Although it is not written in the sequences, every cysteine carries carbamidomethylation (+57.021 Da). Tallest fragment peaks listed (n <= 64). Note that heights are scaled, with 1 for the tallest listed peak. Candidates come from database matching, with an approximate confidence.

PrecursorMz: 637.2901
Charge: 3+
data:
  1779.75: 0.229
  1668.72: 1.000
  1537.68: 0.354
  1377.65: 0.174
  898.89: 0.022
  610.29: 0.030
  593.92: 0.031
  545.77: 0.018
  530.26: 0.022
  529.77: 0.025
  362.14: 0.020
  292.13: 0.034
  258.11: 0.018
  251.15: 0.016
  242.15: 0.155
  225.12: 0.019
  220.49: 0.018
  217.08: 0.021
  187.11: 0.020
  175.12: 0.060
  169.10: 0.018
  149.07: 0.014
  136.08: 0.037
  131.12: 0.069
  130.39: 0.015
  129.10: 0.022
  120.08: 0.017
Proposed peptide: LQMCGTEEEMREVAAR (90%)
Mods: only the fixed ones; Chemical formula: C75H128N24O28S3; Calculated mass: 1908.8492 Da; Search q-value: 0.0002; Protein's organism: Trichoplusia ni; Neutral mass: 1908.848 Da
Annotation:
ion	m/z
y1	175.12
b2-NH3	225.12
b2	242.15
y9(2+)	545.77
y10(2+)	610.29
y15(2+)	898.89
y12	1377.65
y13	1537.68
y14	1668.72
y15-NH3	1779.75

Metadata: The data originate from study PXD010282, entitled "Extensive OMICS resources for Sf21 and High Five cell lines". The study covers Spodoptera frugiperda and Trichoplusia ni. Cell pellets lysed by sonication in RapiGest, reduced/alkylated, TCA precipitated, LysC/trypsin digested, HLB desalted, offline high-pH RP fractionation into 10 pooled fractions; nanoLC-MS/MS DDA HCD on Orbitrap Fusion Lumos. Enzyme: trypsin. Multiply charged fragments may be listed at their singly charged m/z, since the data were charge-deconvoluted.